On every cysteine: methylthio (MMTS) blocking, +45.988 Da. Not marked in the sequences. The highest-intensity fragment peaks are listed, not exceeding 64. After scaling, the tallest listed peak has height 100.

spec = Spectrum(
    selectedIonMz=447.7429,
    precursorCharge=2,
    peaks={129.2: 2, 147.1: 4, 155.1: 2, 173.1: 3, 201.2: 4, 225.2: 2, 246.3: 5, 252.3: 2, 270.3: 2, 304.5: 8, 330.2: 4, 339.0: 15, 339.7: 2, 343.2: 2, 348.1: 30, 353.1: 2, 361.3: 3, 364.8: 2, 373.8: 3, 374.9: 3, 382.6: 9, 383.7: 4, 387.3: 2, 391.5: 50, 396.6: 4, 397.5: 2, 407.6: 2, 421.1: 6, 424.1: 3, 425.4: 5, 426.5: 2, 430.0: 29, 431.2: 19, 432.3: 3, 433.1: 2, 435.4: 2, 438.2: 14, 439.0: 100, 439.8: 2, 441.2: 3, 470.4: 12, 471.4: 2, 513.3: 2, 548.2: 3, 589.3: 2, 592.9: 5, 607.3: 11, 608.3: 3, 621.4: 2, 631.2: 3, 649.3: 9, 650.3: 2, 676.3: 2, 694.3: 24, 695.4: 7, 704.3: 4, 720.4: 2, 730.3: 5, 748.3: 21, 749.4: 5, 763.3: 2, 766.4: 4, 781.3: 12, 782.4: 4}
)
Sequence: ISSHSHVK, probability 0.99
Monoisotopic mass: 893.4719 Da
Precursor error: -0.7 ppm
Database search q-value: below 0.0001
Source protein: RuvB-like helicase (BEMITA_LOCUS13591, A0A9P0F9Q3)
Residues: 15-22
Protein's organism: Bemisia tabaci
Interpreted peaks: precursor-H2O^2+ = 439.0, y7^2+ = 391.5, y6^2+ = 348.1, y6 = 694.3, b7 = 748.3, y4 = 470.4, y7 = 781.3, y5 = 607.3, b6 = 649.3, y6 13C = 695.4, b4 = 425.4, b7 13C = 749.4, b7-H2O = 730.3, y2 = 246.3, y1 = 147.1, b2 = 201.2, y7 13C = 782.4, a2 = 173.1, b6-H2O = 631.2, y5 13C = 608.3, b6 13C = 650.3, y6-H2O = 676.3, y1-H2O = 129.2, y4 13C = 471.4, b4 13C = 426.5

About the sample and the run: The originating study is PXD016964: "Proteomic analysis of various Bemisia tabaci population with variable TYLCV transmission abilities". Organism of origin: Bemisia tabaci. Conditions of this sample: material: whole adult insects; medium: cotton seedlings. The peptides come from proteins digested with trypsin. Recorded on LTQ Orbitrap Velos. Low-resolution MS/MS; allow 0.5 m/z on fragment masses.